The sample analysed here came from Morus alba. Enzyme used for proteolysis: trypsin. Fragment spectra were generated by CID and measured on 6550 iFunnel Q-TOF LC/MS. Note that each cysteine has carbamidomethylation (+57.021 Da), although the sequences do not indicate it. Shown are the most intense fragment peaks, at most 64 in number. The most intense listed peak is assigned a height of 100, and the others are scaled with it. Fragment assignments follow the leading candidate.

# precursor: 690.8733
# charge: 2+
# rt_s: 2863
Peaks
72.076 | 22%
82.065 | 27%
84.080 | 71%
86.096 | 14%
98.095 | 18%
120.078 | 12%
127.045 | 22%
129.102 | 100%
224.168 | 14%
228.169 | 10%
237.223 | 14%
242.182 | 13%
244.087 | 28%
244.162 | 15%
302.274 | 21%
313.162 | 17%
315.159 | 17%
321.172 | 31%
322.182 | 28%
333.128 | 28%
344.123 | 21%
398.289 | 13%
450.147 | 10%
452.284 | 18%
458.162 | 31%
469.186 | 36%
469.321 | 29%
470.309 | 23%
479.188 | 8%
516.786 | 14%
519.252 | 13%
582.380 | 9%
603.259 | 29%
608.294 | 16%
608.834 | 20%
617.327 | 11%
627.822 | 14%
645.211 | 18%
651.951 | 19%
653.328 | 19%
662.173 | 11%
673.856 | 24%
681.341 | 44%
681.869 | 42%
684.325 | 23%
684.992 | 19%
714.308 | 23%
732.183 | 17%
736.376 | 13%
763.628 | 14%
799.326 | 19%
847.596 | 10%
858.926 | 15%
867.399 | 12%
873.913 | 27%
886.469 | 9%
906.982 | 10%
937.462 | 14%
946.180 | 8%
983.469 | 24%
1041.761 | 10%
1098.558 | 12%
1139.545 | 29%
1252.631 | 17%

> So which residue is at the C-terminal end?
Lysine [K].

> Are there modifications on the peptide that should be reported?
Negative.

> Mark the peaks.
321.172 (y3 +SSK) | 684.325 (y6 +FSE) | 799.326 (y7 +D) | 983.469 (y9 +AI) | 1139.545 (y11 +GV) | 1252.631 (y12 +I) | 242.182 (b2 +KI) | 469.321 (b5 +GVA) | 129.102 (y1-18) | 452.284 (b5-17) | 681.869 (parent-18(2+)) | 84.080 (Imm-K-17) | 86.096 (Imm-L/I) | 120.078 (Imm-F)

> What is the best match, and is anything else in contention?
KIGVAIDFSESSK
Probability correct: 99%
Other contenders: nothing close

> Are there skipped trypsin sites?
1 missed, following K1.